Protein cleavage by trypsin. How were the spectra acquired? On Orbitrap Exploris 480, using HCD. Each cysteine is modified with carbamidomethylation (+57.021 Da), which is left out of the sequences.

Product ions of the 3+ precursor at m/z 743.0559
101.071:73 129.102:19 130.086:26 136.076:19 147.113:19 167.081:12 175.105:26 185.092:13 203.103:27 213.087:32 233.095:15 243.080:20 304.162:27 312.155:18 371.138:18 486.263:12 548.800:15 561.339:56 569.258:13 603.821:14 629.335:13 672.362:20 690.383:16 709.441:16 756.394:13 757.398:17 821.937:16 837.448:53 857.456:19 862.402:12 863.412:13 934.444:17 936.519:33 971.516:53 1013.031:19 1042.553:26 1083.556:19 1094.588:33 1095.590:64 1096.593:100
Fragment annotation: 304.162 -> y2 +ER | 971.516 -> y8 | 486.263 -> y8++ | 1042.553 -> y9 +A | 672.362 -> y12++ +TSI | 821.937 -> y15++ +GEI | 857.456 -> y16++ +A | 1013.031 -> y19++ +PDV | 203.103 -> b2 +TT | 185.092 -> b2-H2O | 175.105 -> a2 | 312.155 -> int. PDV | 569.258 -> int. PDVAGE
Peptide candidates: {"TTPDVAGEITSIAPDIVKDER": "probable"}
Modified residues: none | Chemical formula: C95H159N25O36 | Calculated mass: 2226.1380 Da | Precursor error: +3.6 ppm | Matched intensity: 28% | Backbone bonds with an ion: 7 of 20 | Order taken from the database: P3-V5, G7-I9, T10-I12, P14-D19, E20-R21
Apparently also in the isolation window: GTDGAM[Oxidation]VFEPGFLK, 2+, precursor 742.85. Ions: 147.113 -> y1 | 561.339 -> y5 | 690.383 -> y6 | 837.448 -> y7 | 936.519 -> y8 | 1083.556 -> y9